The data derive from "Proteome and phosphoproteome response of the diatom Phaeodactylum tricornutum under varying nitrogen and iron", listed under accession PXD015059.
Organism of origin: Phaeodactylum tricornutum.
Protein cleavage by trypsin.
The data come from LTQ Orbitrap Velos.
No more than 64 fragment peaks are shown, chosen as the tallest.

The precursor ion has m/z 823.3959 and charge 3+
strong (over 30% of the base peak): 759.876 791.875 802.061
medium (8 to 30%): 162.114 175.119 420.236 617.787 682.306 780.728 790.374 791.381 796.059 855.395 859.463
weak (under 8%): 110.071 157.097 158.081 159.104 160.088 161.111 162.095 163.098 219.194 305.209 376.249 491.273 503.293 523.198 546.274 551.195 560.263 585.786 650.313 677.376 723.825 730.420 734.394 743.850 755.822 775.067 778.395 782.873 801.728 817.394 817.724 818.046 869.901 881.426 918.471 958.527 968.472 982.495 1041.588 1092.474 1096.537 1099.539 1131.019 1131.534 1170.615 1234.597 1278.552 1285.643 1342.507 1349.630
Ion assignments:
imm(H): 110.07
y_1: 175.12
whole tag: 305.21
b_1: 420.24
y_5: 503.29
b_8++: 560.26
b_9++: 617.79
b_4: 677.38
b_10++: 682.31
y_7: 730.42
b_5: 734.39
y_13++: 743.85
b_11++: 755.82
precursor-CH4SO+++: 802.06
precursor-H2O+++: 817.39
precursor-NH3+++: 817.72
y_8: 859.46
b_6: 881.43
y_9: 958.53
b_7: 982.50
y_11: 1234.60
y_12: 1349.63
Candidate peptides:
1. (itraq8)-DTGVGM(ox)THDEM(ox)VENLGTVAR, probability 99%
Theoretical neutral mass: 2467.1626 Da
Share of listed intensity explained: 32%
Protein match: Heat shock protein 90 (PTTT1_LOCUS36965, A0A8J9SS28)
Residues the ladder does not order: T2-V4, N14-L15, G16-A19